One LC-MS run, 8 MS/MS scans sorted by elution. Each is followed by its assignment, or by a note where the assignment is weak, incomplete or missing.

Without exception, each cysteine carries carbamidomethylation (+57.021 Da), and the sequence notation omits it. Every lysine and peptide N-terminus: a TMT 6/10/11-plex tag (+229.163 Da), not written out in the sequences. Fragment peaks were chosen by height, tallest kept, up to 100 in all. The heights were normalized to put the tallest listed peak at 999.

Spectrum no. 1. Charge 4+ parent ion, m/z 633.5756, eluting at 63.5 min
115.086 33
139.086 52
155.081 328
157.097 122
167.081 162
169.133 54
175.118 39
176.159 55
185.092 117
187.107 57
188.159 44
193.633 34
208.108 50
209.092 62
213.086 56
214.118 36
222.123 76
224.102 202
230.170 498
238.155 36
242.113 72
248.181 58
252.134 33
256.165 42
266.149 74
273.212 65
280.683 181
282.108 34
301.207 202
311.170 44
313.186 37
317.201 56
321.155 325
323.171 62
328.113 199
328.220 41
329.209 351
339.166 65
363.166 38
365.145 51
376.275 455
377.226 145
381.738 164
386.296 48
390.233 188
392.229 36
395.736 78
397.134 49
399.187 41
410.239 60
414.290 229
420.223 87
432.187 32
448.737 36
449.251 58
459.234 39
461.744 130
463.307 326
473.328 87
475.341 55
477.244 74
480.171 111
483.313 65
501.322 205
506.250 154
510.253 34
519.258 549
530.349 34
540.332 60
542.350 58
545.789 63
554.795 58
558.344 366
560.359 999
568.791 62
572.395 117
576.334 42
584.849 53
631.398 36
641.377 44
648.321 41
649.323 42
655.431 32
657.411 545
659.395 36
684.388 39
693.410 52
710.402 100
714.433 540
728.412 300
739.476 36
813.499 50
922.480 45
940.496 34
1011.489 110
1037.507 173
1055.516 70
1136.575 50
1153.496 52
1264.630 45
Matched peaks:
  155.081 PG internal
  157.097 VG internal
  167.081 PS-H2O internal
  185.092 PS internal
  187.107 SV internal
  213.086 PD internal
  224.102 GPS-H2O internal
  230.170 tag ion
  242.113 GPS internal
  252.134 PGP internal
  273.212 a1
  280.683 y3 2+
  301.207 b1
  328.113 PDD internal
  329.209 y4 2+
  339.166 PGPS internal
  376.275 y1
  386.296 a2
  414.290 b2
  463.307 y2
  473.328 a3
  483.313 b3-H2O
  501.322 b3
  530.349 a4
  540.332 b4-H2O
  542.350 y3-H2O
  558.344 b4
  560.359 y3
  576.334 y10 2+
  631.398 a5
  641.377 b5-H2O
  657.411 y4
  659.395 b5
  714.433 y5
  728.412 b6-H3PO4
  813.499 y6
  940.496 b8-H3PO4
  1055.516 b9-H3PO4
  1153.496 b9
Proposed sequence: ALSGTS[Phospho]PDDVQPGPSVGPPSK
Estimated confidence: 95%
Molecular formula: C101[13C]8H178N25[15N]2O39P; Backbone bonds with an ion: 13 of 20; Stretches of unproven order: S6-D9, V10-Q11, P12-S15

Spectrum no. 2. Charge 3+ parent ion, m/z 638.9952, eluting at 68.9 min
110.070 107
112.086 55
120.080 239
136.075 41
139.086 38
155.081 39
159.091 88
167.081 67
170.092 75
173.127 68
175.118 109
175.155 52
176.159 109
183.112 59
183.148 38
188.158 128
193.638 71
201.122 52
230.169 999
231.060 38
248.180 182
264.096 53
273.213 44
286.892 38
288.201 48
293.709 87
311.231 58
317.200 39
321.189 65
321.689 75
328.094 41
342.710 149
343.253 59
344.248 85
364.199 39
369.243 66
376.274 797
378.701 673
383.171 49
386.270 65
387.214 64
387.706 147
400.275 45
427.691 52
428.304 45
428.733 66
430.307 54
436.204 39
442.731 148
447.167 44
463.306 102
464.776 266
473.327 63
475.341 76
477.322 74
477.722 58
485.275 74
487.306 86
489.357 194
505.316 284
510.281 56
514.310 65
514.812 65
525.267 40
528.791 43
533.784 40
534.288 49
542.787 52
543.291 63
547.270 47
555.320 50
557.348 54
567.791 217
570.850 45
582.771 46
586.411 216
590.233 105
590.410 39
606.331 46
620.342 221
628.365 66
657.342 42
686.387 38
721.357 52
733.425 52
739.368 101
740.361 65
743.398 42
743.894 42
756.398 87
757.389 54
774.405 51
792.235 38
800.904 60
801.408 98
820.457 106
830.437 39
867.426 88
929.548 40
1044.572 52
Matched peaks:
  112.086 imm R-NH3
  159.091 imm W
  193.638 b1 2+
  230.169 tag ion
  321.189 b3-H3PO4 2+
  376.274 y1
  378.701 b4-H3PO4 2+
  386.270 b1
  427.691 b4 2+
  442.731 b5-H3PO4 2+
  487.306 y2-H2O
  505.316 y2
  542.787 b7-H3PO4 2+
  543.291 b7-H3PO4 2+ isotope
  555.320 b2-NH3
  582.771 b7-H2O 2+
  606.331 prec-H3PO4 3+
  620.342 y3
  721.357 b10-H3PO4 2+
  733.425 y4
  756.398 b4-H3PO4
  820.457 y5
  1044.572 y7-NH3
Proposed sequence: RWS[Phospho]DQLSLDEK
Estimated confidence: 99%
Molecular formula: C75[13C]8H134N19[15N]2O28P; Backbone bonds with an ion: 7 of 10; Stretches of unproven order: W2-D4, Q5-L6

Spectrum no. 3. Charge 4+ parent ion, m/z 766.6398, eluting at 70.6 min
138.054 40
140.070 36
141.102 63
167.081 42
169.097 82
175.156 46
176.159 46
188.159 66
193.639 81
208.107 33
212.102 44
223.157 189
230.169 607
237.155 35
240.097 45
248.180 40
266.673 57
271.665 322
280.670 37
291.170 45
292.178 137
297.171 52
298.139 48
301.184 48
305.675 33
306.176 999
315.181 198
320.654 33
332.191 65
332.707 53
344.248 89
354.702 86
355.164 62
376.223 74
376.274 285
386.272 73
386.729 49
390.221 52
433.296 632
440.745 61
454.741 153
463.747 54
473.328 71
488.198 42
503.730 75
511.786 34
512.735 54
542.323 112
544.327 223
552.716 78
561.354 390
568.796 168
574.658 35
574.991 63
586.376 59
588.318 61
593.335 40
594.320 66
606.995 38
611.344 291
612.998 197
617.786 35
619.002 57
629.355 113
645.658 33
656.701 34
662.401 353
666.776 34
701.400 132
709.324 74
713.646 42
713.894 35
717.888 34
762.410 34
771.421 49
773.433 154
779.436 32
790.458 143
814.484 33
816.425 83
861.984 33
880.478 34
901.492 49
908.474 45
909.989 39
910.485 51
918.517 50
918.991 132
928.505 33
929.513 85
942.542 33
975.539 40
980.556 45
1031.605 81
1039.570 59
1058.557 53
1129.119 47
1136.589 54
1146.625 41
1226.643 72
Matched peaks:
  193.639 b1 2+
  230.169 tag ion
  237.155 b2 2+
  271.665 b3-H3PO4 2+
  298.139 PAE internal
  320.654 b3 2+
  355.164 b4-H3PO4 2+
  376.274 y1
  386.272 b1
  386.729 y5-H2O 2+
  433.296 y2
  488.198 b6 2+
  503.730 b7-H3PO4 2+
  542.323 b3-H3PO4
  544.327 y3-NH3
  552.716 b7 2+
  561.354 y3
  586.376 DLK internal
  588.318 KDD internal
  617.786 b9-H3PO4 2+
  662.401 y4
  666.776 b9 2+
  701.400 DLKD internal
  709.324 b4-H3PO4
  773.433 y5-NH3
  790.458 y5
  901.492 y6-NH3
  918.517 y6
  980.556 y13 2+
  1031.605 y7
  1129.119 y16 2+
  1146.625 y8
Proposed sequence: RSS[Phospho]S[Phospho]PAELDLKDDLQQTQGK
Estimated confidence: 80%
Next best: RS[Phospho]SS[Phospho]PAELDLKDDLQQTQGK (confidence 20%)

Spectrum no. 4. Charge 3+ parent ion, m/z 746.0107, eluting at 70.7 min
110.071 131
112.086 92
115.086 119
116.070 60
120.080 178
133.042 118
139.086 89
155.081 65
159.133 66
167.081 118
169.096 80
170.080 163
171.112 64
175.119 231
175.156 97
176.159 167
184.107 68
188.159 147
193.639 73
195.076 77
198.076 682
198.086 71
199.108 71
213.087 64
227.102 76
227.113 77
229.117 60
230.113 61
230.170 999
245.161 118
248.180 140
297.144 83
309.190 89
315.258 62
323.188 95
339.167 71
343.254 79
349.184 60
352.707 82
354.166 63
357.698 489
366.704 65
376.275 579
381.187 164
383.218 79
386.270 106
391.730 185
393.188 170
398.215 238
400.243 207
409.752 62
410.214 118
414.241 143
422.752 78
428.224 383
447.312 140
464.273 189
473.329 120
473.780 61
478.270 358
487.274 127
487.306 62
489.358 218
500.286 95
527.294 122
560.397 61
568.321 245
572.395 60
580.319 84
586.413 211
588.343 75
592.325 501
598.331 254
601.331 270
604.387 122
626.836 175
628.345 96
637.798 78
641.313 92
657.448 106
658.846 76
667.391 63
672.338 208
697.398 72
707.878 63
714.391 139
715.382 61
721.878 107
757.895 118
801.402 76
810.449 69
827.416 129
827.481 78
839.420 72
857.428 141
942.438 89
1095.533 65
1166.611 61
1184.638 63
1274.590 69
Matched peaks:
  112.086 imm R-NH3
  133.042 imm C(cam)
  175.119 y1
  193.639 b1 2+
  230.170 tag ion
  323.188 b3 2+
  357.698 b4-H3PO4 2+
  386.270 b1
  414.241 b5-H3PO4 2+
  428.224 y4-H3PO4
  478.270 b6-H3PO4 2+
  500.286 b2-NH3
  527.294 y5-H3PO4
  592.325 b8-H3PO4 2+
  598.331 y6-H3PO4
  628.345 b3-NH3
  641.313 b8 2+
  672.338 b9-H3PO4 2+
  697.398 y7-H3PO4
  714.391 b4-H3PO4
  721.878 b10-H3PO4 2+
  827.481 b5-H3PO4
  857.428 y8-H3PO4
Proposed sequence: RMQS[Phospho]LQLDCVAVPS[Phospho]SR
Estimated confidence: 50%
Next best: RMQS[Phospho]LQLDCVAVPSS[Phospho]R (confidence 45%)

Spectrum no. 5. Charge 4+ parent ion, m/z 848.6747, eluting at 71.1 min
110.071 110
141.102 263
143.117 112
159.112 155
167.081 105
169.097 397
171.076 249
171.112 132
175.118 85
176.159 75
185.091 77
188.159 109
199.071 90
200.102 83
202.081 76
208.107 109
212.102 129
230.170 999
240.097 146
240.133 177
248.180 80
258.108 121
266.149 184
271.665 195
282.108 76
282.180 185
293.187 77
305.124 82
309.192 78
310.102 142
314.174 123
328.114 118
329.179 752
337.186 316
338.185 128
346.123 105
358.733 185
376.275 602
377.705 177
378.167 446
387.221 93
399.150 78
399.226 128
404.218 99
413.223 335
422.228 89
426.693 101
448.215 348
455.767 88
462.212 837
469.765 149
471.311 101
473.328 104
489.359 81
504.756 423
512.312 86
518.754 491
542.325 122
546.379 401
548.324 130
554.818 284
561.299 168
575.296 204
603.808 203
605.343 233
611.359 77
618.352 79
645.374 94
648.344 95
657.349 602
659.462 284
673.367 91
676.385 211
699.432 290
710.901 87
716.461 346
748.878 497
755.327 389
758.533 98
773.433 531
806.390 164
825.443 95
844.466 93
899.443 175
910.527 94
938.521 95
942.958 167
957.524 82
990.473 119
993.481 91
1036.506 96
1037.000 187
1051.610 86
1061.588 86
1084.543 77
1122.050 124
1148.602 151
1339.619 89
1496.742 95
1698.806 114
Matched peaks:
  141.102 PA-CO internal
  143.117 IG-CO internal
  167.081 PS-H2O internal
  169.097 PA internal
  171.112 IG internal
  185.091 PS internal
  202.081 SN internal
  230.170 tag ion
  271.665 b3-H3PO4 2+
  282.180 PAL internal
  328.114 SEE-H2O internal
  329.179 b4-H3PO4 2+
  346.123 SEE internal
  358.733 y4 2+
  376.275 y1
  377.705 b5-H3PO4 2+
  378.167 b4 2+
  413.223 b6-H3PO4 2+
  426.693 b5 2+
  462.212 b6 2+
  469.765 b7-H3PO4 2+
  518.754 b7 2+
  542.325 b3-H3PO4
  554.818 b9-H3PO4 2+
  575.296 b8 2+
  603.808 b9 2+
  611.359 b10-H3PO4 2+
  648.344 y9 2+
  657.349 b4-H3PO4
  699.432 y4-NH3
  716.461 y4
  748.878 y11 2+
  755.327 b4
  806.390 y12 2+
  825.443 b6-H3PO4
  899.443 y14 2+
  938.521 b7-H3PO4
  942.958 y15 2+
  957.524 y6-NH3
  993.481 y16 2+
  1036.506 b7
  1037.000 y17 2+
  1051.610 b8-H3PO4
  1084.543 y18-H2O 2+
  1122.050 y19 2+
  1148.602 y8
  1496.742 y11
  1698.806 y13
Proposed sequence: RS[Phospho]SDPALIGLSTSVSDSNFSSEEPSRK
Estimated confidence: 60%
Next best: RSS[Phospho]DPALIGLSTSVSDSNFSSEEPSRK (confidence 40%)

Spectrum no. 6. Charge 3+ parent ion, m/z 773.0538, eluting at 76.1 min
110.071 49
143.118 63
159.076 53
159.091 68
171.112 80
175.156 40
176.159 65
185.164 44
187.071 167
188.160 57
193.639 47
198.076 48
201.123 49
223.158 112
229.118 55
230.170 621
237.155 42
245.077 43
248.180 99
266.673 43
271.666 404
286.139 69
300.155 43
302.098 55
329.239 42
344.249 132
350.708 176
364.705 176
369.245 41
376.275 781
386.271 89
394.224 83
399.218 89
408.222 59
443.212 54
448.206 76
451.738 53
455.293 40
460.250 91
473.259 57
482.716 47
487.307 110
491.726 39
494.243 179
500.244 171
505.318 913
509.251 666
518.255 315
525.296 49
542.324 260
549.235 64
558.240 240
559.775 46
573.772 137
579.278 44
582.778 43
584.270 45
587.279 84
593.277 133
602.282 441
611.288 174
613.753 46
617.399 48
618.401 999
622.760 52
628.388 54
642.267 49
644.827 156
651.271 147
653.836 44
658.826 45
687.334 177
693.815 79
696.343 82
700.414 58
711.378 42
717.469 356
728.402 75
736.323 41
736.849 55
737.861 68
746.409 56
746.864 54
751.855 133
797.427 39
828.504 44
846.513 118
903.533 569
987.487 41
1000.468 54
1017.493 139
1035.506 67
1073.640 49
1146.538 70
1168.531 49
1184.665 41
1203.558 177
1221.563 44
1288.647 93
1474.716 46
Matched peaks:
  143.118 GI-CO internal
  159.076 EG-CO internal
  159.091 imm W
  171.112 GI internal
  187.071 EG internal
  193.639 b1 2+
  201.123 EV-CO internal
  229.118 EV internal
  230.170 tag ion
  237.155 b2 2+
  245.077 DE internal
  271.666 b3-H3PO4 2+
  286.139 GEV internal
  300.155 EGI internal
  302.098 DEG internal
  364.705 b4-H3PO4 2+
  376.275 y1
  386.271 b1
  408.222 b5-H3PO4 2+
  448.206 b5-H2O 2+
  451.738 b6-H3PO4 2+
  455.293 b2-H2O
  487.307 y2-H2O
  505.318 y2
  509.251 b7-H3PO4 2+
  542.324 b3-H3PO4
  549.235 b7-H2O 2+
  558.240 b7 2+
  573.772 b8-H3PO4 2+
  602.282 b9-H3PO4 2+
  613.753 b8-H2O 2+
  618.401 y3
  622.760 b8 2+
  642.267 b9-H2O 2+
  651.271 b9 2+
  658.826 b10-H3PO4 2+
  687.334 b11-H3PO4 2+
  717.469 y4
  728.402 b4-H3PO4
  736.323 b11 2+
  751.855 b12-H3PO4 2+
  828.504 y5-H2O
  846.513 y5
  903.533 y6
  1017.493 b7-H3PO4
  1073.640 y8
  1146.538 b8-H3PO4
  1184.665 y9-H2O
  1203.558 b9-H3PO4
Proposed sequence: RSS[Phospho]WSSDEGIGEVLEK
Estimated confidence: 75%
Next best: RS[Phospho]SWSSDEGIGEVLEK (confidence 25%)

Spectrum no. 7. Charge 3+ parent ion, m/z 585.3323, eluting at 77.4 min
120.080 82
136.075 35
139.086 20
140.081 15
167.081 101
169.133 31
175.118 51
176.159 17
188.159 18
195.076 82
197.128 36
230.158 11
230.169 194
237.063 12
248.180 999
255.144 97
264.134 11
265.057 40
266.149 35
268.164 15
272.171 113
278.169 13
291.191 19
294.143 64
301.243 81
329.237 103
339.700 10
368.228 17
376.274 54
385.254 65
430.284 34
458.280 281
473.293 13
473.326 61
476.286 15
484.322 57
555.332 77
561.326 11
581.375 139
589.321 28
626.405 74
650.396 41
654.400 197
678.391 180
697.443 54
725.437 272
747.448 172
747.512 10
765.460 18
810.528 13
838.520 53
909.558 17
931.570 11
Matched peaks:
  169.133 PV-CO internal
  175.118 y1
  197.128 PV internal
  230.169 tag ion
  237.063 PS[Phospho]-CO internal
  255.144 y2-NH3
  265.057 PS[Phospho] internal
  268.164 PVA internal
  272.171 y2
  291.191 y5 2+
  301.243 a1
  329.237 b1
  368.228 y3-NH3
  385.254 y3
  430.284 a2
  458.280 b2
  484.322 y4
  555.332 b3
  581.375 y5
  626.405 a4
  650.396 y6-H3PO4
  654.400 b4
  697.443 a5
  725.437 b5
  747.448 y7-H3PO4
  810.528 a6
  838.520 b6
  909.558 b7
  931.570 y9-H3PO4
Proposed sequence: VEPVALAPS[Phospho]PVIPR
Estimated confidence: 99%
Molecular formula: C75[13C]4H134N18[15N]O23P; Backbone bonds with an ion: 12 of 13; Stretches of unproven order: P8-S9

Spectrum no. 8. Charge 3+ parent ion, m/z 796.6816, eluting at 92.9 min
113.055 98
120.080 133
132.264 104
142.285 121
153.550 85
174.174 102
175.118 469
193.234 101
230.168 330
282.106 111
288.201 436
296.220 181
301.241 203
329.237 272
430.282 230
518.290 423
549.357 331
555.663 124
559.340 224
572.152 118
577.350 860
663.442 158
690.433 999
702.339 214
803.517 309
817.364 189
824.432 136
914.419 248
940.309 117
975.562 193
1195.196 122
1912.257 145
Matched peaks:
  120.080 imm F
  175.118 y1
  230.168 tag ion
  288.201 y2
  301.241 a1
  329.237 b1
  430.282 b2
  518.290 y4
  549.357 a3
  559.340 b3-H2O
  577.350 b3
  690.433 b4
  702.339 y6-H3PO4
  803.517 b5
  817.364 y7-H3PO4
  914.419 y8-H3PO4
  975.562 b7
Proposed sequence: VTFLIGDSM[Oxidation]S[Phospho]PDS[Phospho]DTELR
Estimated confidence: 75%
Next best: VTFLIGDS[Phospho]M[Oxidation]SPDS[Phospho]DTELR (confidence 20%)

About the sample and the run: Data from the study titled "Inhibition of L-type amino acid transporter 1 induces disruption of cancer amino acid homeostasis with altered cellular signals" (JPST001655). The biological source of the sample is Homo sapiens. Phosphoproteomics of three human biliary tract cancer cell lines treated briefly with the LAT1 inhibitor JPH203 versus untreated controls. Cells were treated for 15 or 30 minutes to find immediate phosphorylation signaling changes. The sample: material: biliary tract cancer cells; strain: KKU-100; time: 30 min; extract: Fe(III)-IMAC phosphopeptide enrichment. enzyme=trypsin. The instrument in this experiment was Q Exactive.